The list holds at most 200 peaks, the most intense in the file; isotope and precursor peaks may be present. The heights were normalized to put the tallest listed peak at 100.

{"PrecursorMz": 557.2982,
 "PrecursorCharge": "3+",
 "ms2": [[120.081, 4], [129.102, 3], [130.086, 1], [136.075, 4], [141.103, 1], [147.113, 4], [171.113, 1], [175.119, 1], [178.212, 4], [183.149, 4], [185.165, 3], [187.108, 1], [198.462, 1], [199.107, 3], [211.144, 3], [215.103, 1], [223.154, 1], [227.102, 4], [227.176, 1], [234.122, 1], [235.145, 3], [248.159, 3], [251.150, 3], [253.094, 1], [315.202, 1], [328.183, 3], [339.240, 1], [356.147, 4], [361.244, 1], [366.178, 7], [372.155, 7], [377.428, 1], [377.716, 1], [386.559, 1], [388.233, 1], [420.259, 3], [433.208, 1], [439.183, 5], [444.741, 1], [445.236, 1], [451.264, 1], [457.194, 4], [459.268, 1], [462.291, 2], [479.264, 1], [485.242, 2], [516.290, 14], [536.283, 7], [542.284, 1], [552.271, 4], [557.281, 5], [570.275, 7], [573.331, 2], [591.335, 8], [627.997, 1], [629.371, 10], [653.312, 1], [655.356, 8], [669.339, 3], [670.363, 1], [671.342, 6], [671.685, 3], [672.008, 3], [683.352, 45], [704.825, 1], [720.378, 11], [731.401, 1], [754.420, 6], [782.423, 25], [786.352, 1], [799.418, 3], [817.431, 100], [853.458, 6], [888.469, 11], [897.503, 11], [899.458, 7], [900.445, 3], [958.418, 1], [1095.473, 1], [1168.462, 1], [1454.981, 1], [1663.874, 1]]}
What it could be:
1) LHDIGFVAPEETITK | 99%
Modifications: none
Formula: C76H120N18O24
Calculated mass: 1668.8723 Da
Precursor mass error: +0.3 ppm
Bond coverage: 13 of 14
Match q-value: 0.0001
Protein match: Nesprin-1-like isoform X1 (LOC113497210, A0A7E5VVT2)
Protein positions: 11203-11217
Order not shown by the fragments: L1-H2
Peak annotations:
147.113  y1
248.159  y2
361.244  y3
462.291  y4
591.335  y5
720.378  y6
817.431  y7
888.469  y8
444.741  y8 2+
251.150  b2
366.178  b3
479.264  b4
536.283  b5
683.352  b6
782.423  b7
853.458  b8
129.102  y1-H2O
130.086  y1-NH3
799.418  y7-H2O
223.154  a2
451.264  a4
655.356  a6
171.113  internal-IG
199.107  internal-PE-CO
227.102  internal-PE
253.094  internal-HD
356.147  internal-PEE
433.208  internal-DIGF
457.194  internal-PEET
570.275  internal-PEETI
120.081  immonium F

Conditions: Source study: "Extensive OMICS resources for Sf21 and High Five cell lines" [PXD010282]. Species listed for the study: Spodoptera frugiperda and Trichoplusia ni. Sample details: strain: High Five; material: cells; extract: tryptic peptides, high pH reversed-phase prefractionated; method: MaxQuant Andromeda peak list, HCD FTMS. Digest: trypsin. Processing: isotope clusters collapsed and converted to charge 1; other peaks left as measured.